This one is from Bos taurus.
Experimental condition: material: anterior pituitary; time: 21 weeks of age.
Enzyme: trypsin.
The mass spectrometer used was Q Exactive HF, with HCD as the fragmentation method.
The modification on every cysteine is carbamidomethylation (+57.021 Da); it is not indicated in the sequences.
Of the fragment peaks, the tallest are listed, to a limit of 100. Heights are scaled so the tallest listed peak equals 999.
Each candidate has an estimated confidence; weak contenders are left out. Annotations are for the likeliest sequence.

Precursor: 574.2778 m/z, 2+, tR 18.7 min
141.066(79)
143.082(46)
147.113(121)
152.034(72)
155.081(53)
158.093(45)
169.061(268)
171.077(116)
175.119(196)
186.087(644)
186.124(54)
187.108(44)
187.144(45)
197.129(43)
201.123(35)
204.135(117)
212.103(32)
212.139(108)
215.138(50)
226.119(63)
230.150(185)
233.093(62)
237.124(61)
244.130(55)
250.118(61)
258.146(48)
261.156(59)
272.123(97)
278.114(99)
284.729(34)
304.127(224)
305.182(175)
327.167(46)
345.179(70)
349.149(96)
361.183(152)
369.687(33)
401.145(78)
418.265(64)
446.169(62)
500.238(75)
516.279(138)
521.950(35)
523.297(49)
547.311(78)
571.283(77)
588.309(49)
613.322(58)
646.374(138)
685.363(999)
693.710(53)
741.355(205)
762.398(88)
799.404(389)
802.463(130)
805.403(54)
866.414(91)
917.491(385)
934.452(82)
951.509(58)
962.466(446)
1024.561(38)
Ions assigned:
158.093,a2
169.061,b2-17
175.119,y1
186.087,b2
212.103,internal NP
250.118,internal YN-28
278.114,internal YN
349.149,b3
361.183,y3
446.169,b4-17
571.283,y5-17
588.309,y5
685.363,y6
799.404,y7
962.466,y8
First choice: GQYNPNLGER [secure, 99%]
Chemical formula: C48H74N16O17; Calculated monoisotopic mass: 1146.5418 Da; Bond coverage: 6 of 9; Taxon: Bos taurus; Order taken from the database: G1-Q2, N6-L7, G8-E9